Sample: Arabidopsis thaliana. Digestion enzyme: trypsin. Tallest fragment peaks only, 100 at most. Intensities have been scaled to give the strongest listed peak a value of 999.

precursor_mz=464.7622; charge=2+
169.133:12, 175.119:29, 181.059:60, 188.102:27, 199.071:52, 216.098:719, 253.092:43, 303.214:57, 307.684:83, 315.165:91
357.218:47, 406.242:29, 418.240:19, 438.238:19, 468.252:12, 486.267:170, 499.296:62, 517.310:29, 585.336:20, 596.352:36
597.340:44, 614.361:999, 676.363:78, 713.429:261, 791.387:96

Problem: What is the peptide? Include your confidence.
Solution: {"SQVPVDRK": 0.99}

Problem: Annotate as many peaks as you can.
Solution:
y5: 614.361
b2: 216.098
y6: 713.429
b3: 315.165
y5^2: 307.684
y4-H2O: 499.296
y2: 303.214
b2-NH3: 199.071
y6^2: 357.218
y5-NH3: 597.340
y5-H2O: 596.352
y4: 517.310
a2: 188.102
y3: 418.240
int(PVDR): 468.252